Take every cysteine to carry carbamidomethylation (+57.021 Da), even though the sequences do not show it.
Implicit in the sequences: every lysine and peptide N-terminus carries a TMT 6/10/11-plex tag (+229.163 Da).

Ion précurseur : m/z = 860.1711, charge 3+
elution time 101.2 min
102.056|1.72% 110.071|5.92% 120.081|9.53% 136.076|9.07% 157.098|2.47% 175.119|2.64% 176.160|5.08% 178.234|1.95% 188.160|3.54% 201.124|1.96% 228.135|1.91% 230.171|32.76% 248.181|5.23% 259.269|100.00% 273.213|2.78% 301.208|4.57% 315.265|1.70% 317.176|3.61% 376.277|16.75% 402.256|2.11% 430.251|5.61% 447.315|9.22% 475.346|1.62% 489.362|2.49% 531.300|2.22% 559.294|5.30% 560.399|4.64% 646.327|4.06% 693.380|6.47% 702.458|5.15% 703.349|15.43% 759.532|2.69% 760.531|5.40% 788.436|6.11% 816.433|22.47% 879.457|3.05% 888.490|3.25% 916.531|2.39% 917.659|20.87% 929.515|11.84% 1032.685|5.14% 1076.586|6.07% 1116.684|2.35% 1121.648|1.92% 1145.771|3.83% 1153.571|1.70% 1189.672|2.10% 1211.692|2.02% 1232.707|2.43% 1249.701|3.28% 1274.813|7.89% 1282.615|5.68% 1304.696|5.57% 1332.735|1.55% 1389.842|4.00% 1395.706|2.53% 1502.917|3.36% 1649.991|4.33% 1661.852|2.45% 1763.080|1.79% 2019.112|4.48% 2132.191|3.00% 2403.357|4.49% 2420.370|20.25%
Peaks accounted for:
- y1, 376.277
- y2, 447.315
- y3, 560.399
- y4, 917.659
- y5, 1032.685
- y6, 1145.771
- y7, 1274.813
- y8, 1389.842
- y9, 1502.917
- y10, 1649.991
- y11, 1763.080
- b1, 301.208
- b2, 430.251
- b3, 559.294
- b4, 646.327
- b5, 703.349
- b6, 816.433
- b7, 929.515
- b8, 1076.586
- b9, 1189.672
- b10, 1304.696
- b13, 1661.852
- b14, 2019.112
- b15, 2132.191
- a1, 273.213
- a2, 402.256
- a3, 531.300
- a6, 788.436
- imm E, 102.056
- imm F, 120.081
- cleaved tag, 230.171
Peptide call: AEESGIIFIDEIDKIAK (confidence 0.99)
Modified residues: only the fixed ones | Monoisotopic mass: 2577.4874 Da | Error: +1.6 ppm | Explained intensity: 51% | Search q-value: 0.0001 | Protein match: ATP-dependent protease ATPase subunit ClpY (clpY, P39778) | Location: 270-286 | Protein's organism: Bacillus subtilis | Observed mass: 2577.491 Da

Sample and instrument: The sample was sourced from Bacillus subtilis PY79. Sample conditions: strain: PY79; material: mature spores; extract: high pH reversed-phase peptide fraction; fraction: 4. The proteins underwent trypsin digestion. Acquisition instrument: Orbitrap Fusion.